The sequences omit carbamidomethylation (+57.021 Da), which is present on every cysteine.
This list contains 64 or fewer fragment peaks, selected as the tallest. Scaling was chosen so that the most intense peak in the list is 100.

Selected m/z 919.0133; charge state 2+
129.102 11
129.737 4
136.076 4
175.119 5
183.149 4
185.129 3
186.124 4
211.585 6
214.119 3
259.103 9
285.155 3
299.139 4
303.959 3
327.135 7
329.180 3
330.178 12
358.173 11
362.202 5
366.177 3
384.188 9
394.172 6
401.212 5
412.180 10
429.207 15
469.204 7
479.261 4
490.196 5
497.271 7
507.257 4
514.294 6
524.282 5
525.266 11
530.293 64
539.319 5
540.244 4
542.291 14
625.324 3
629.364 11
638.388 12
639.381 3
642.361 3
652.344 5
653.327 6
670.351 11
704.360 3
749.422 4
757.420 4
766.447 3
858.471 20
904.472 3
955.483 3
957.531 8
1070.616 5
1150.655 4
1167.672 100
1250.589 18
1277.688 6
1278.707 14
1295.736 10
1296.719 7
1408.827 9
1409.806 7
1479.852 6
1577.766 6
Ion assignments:
y3	362.202
y5	530.293
y6	629.364
y7	757.420
y8	858.471
y9	957.531
y10	1070.616
y11	1167.672
y12	1295.736
y13	1408.827
y14	1479.852
b3	259.103
b4	358.173
b5	429.207
b6	542.291
b7	670.351
y1-H2O	129.102
y11-NH3	1150.655
y12-NH3	1278.707
b5-NH3	412.180
b6-H2O	524.282
b6-NH3	525.266
b7-H2O	652.344
b7-NH3	653.327
a4	330.178
a5	401.212
a6	514.294
a7	642.361
AL internal	185.129
NV-CO internal	186.124
NV internal	214.119
NVA internal	285.155
VTQ internal	329.180
PASQ internal	384.188
PLVTQ internal	539.319
PLVTQV internal	638.388
Interpretation: GSNVALQPLVTQVPASQK
Confidence in the match: 99%
Also possible: none
Mods: none
Calculated mass: 1836.0105 Da
Precursor mass error: +0.8 ppm
Matched intensity: 75%
Cleavages seen: 12 of 17
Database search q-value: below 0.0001
Source protein: Nascent polypeptide-associated complex subunit alpha, muscle-specific form (Naca, P70670)
Protein's organism: Mus musculus
Residues the ladder does not order: G1-N3, P14-A15, S16-K18

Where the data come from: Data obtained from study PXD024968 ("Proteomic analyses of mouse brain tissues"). The biological source of the sample is Mus musculus. Enzyme used for proteolysis: trypsin. MS2 spectra: HCD, acquired on Q Exactive HF.